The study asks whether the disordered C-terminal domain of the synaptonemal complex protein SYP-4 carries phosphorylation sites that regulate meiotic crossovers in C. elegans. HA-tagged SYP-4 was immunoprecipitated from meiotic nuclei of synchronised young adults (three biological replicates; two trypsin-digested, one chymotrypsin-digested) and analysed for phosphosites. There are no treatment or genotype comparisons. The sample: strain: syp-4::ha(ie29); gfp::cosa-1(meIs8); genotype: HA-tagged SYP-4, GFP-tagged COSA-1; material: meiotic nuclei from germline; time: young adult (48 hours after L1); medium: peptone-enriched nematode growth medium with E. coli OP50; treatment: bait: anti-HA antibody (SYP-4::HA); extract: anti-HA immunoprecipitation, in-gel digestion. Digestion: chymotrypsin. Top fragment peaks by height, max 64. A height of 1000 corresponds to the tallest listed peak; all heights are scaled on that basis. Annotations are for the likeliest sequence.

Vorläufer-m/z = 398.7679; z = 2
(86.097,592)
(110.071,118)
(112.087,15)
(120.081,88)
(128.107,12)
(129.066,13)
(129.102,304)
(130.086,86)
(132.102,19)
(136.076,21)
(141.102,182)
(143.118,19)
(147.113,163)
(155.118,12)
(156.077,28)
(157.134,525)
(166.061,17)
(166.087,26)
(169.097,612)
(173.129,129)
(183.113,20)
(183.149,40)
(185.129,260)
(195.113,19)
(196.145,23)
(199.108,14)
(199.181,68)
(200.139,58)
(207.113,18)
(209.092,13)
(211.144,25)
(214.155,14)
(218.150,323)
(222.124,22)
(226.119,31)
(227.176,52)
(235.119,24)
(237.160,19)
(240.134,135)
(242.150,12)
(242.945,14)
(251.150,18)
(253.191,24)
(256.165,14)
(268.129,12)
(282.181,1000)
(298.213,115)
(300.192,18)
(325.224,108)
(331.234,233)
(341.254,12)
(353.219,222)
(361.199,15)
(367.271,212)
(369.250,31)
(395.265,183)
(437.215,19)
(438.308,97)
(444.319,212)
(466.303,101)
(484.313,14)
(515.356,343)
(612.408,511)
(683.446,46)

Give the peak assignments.
147.113 = y1, 218.150 = y2, 331.234 = y3, 444.319 = y4, 515.356 = y5, 612.408 = y6, 683.446 = y7, 185.129 = b2, 282.181 = b3, 353.219 = b4, 466.303 = b5, 129.102 = y1-H2O, 130.086 = y1-NH3, 200.139 = y2-H2O, 157.134 = a2, 325.224 = a4, 438.308 = a5, 141.102 = internal AP-CO, 169.097 = internal AP, 199.181 = internal LI-CO, 227.176 = internal LI, 240.134 = internal APA, 298.213 = internal ALI, 369.250 = internal ALIA, 395.265 = internal PALI, 86.097 = imm L/I

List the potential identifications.
1) IAPALIAK, 0.90

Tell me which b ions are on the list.
b2, b3, b4 and b5.